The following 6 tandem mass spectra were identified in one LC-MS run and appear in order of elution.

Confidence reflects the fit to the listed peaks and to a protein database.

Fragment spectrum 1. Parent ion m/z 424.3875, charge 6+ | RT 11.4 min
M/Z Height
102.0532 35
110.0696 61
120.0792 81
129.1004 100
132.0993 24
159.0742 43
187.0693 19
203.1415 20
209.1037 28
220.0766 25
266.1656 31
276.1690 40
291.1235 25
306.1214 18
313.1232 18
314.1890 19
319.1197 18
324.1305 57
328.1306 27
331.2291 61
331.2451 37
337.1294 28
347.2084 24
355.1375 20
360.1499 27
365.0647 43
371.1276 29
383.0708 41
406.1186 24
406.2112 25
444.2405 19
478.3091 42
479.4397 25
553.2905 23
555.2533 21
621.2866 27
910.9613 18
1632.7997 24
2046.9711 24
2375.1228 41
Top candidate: DAHKSEVAHRFKDLGEENFKAL
Chance of being right: 0.90
Peaks accounted for:
F immonium	120.08
H immonium	110.07
y3	331.23
b3	324.13
a2	159.07
y4	478.31
y1	132.10
internal-FKA	347.21
b18-NH3	2046.97
y2	203.14
b2	187.07
b16²⁺	910.96
b3-H2O	306.12

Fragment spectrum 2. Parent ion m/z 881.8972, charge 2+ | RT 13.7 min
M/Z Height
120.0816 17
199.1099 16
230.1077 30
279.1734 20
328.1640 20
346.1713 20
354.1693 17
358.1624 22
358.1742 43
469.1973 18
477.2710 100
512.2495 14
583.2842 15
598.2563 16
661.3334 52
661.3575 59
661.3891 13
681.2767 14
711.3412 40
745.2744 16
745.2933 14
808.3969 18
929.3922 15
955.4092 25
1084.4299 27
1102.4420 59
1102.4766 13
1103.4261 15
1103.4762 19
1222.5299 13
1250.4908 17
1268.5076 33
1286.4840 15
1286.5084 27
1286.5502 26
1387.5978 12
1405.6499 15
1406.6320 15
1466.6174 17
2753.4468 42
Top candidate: TQQPQQDEM(ox)PSPTFL
Chance of being right: 0.99
Peaks accounted for:
y4	477.27
y6	661.36
b9	1102.44
b3	358.17
b6	711.34
b11-H2O	1268.51
b9-H2O	1084.43
b11	1286.55
b8	955.41
y2	279.17
y7	808.40
b13-H2O	1466.62
F immonium	120.08
internal-PT	199.11
b5	583.28
y12	1405.65
b11-CH4SO	1222.53
y12-H2O	1387.60

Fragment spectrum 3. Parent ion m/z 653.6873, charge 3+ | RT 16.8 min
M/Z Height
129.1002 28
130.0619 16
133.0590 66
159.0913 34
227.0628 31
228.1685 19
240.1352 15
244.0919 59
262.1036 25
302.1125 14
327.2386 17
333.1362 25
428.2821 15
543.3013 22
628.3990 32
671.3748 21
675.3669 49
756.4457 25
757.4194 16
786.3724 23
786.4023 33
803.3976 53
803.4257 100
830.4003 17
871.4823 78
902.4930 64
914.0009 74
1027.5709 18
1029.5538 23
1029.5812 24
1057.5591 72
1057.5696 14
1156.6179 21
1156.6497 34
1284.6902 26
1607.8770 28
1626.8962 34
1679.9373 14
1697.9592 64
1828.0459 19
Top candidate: VKVTSIQDWVQKTIAEN
Chance of being right: 0.99
Peaks accounted for:
y7	803.43
b8	871.48
b16²⁺	914.00
y1	133.06
b15	1697.96
y8	902.49
y2-H2O	244.09
y6	675.37
b10	1156.65
b14	1626.90
W immonium	159.09
y7-NH3	786.40
b6	628.40
b11	1284.69
y2	262.10
y3	333.14
b2	228.17
b3	327.24
b13²⁺	757.42
b4	428.28
b15-H2O	1679.94
internal-DW	302.11
b9	1057.57

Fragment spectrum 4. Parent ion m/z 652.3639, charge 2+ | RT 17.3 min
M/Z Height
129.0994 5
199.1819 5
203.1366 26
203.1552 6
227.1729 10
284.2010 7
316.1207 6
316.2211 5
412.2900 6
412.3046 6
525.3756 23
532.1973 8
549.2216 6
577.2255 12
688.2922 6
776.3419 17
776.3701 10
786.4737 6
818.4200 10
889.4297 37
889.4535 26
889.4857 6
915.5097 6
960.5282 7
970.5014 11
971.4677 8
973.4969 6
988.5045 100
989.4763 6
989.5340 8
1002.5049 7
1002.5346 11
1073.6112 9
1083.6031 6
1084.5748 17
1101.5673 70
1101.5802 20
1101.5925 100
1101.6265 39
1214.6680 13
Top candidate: GEENFKALVLIA
Chance of being right: 0.98
Peaks accounted for:
b10	1101.59
b9	988.50
b8	889.43
y2	203.14
b10-NH3	1084.57
b11	1214.67
b5	577.23
b9-H2O	970.50
b7	776.37
internal-LI	227.17
b9-NH3	971.47
internal-KALV	412.29
b6-NH3	688.29
b10-H2O	1083.60
y3	316.22

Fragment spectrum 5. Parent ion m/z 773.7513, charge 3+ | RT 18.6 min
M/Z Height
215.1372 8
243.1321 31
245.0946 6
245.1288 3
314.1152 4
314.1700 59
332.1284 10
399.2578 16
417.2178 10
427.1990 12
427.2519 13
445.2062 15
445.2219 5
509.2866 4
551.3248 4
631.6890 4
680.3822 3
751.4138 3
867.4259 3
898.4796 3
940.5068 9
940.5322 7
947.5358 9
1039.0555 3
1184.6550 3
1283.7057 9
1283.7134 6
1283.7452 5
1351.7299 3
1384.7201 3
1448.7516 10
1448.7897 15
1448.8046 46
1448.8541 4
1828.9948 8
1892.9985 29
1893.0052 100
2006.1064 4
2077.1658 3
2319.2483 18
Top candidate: LEAIPM(ox)SIPPEVKFNKPFVF
Chance of being right: 0.90
Peaks accounted for:
b3	314.17
b2	243.13
y16	1893.00
precursor	2319.25
a4	399.26
y12	1448.79
b4	427.25
internal-PM(ox)S	332.13
a2	215.14
y16-CH4SO	1828.99
internal-PM(ox)S-H2O	314.12
y17	2006.11
y11	1351.73
y7	898.48
y6	751.41
y18²⁺	1039.06

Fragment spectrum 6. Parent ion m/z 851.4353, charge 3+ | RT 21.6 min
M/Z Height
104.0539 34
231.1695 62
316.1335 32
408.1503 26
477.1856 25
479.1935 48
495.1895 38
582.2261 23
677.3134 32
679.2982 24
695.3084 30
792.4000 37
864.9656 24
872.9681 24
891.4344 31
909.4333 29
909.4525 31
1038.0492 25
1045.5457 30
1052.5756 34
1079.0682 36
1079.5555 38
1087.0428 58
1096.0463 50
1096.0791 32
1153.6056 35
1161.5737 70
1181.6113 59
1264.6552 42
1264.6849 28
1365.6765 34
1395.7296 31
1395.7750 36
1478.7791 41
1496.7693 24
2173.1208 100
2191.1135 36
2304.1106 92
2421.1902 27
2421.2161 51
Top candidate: SPM(ox)YSIITPNILRLESEETMVL
Chance of being right: 0.90
Peaks accounted for:
b19-H2O	2173.12
b20-H2O	2304.11
b20²⁺	1161.57
y2	231.17
b19-H2O²⁺	1087.04
b21	2421.22
b19²⁺	1096.05
b4	495.19
b19	2191.11
M immonium	104.05
b8-H2O	891.43
b6	695.31
b18²⁺	1045.55
b8	909.43
b4-H2O	477.19
b15²⁺	872.97
b5	582.23

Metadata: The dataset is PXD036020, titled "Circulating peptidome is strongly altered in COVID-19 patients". Organism: Homo sapiens. Untargeted peptidomics of human citrate plasma to examine how circulating peptides change with SARS-CoV-2 infection and COVID-19 severity. Plasma from severe and mildly symptomatic hospitalised COVID-19 patients was compared with SARS-CoV-2 negative controls. Conditions of this sample: material: citrate plasma; extract: peptides (anion exchange enrichment, C18 SPE); clinical group: SARS-CoV-2 negative control. Protease treatment was omitted before the peptides were measured. Acquired on Q Exactive Plus.